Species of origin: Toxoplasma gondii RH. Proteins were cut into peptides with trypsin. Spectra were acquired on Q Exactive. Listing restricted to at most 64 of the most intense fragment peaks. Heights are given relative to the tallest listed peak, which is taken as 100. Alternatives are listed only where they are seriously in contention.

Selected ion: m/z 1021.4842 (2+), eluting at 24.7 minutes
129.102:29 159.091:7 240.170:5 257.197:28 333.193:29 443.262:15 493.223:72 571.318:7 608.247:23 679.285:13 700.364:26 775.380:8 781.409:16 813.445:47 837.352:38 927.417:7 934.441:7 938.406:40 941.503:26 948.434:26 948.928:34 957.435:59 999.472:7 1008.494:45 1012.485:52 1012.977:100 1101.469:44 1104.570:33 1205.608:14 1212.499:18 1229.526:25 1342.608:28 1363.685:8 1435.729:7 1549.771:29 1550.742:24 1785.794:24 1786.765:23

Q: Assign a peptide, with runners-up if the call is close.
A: KKGEQEIQYTGTADC[+57.0215]WK
Conf.: 99%
Also possible: -

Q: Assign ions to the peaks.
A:
129.102: y1-H2O
159.091: immonium W
240.170: b2-NH3
257.197: b2
333.193: y2
443.262: b4
493.223: y3
571.318: b5
608.247: y4
679.285: y5
700.364: b6
775.380: b14++
813.445: b7
837.352: y7
938.406: y8
941.503: b8
948.434: b16++
948.928: y16-NH3++
957.435: y16++
1012.485: precursor-H2O++
1012.977: precursor-NH3++
1101.469: y9
1104.570: b9
1205.608: b10
1212.499: y10-NH3
1229.526: y10
1342.608: y11
1363.685: b12
1785.794: y15

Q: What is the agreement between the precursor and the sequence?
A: The theoretical m/z is 1021.4860, which gives an error of -1.8 ppm.